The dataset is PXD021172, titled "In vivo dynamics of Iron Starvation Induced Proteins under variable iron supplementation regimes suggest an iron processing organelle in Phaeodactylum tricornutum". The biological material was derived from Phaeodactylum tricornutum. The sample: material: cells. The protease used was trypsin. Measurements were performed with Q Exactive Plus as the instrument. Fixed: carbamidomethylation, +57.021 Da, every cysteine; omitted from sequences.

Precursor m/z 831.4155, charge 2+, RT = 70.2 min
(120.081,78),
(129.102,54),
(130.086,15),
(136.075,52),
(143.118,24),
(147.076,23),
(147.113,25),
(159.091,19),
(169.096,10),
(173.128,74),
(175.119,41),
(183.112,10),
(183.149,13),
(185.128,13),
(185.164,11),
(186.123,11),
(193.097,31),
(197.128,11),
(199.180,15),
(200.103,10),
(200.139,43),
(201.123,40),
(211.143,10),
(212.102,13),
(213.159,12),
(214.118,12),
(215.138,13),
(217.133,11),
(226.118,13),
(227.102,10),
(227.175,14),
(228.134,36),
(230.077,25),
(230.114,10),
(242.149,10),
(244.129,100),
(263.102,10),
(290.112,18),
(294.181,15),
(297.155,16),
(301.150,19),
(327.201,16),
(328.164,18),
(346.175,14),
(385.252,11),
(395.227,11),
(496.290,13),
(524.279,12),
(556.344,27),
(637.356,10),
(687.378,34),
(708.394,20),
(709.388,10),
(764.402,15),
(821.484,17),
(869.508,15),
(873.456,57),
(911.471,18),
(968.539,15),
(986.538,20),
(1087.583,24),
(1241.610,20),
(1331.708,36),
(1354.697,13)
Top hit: DNTPFTIWGSGTPLR (prob. 95%)
Elemental formula: C75H112N20O23
Monoisotopic mass: 1660.8209 Da
Explained intensity: 26%
Protein: GDP-L-fucose synthase (PTTT1_LOCUS42649, A0A8J9TCS7)
Protein positions: 191-205
Species: Phaeodactylum tricornutum
Measured neutral mass: 1660.816 Da
Fragment assignments: immonium F (120.081), immonium W (159.091), y1 (175.119), b2 (230.077), internal TPF-H2O (328.164), internal TPF (346.175), y3 (385.252), y7 (687.378), y8 (873.456), y9 (986.538), y10 (1087.583), y12 (1331.708)
Another precursor seems to contribute: TVTDM[+15.9949]EFLAELTFK (2+, m/z 830.91): y1 (147.113), b2 (201.123), y2 (294.181), y3 (395.227), y5 (637.356), y6 (708.394), y8 (968.539)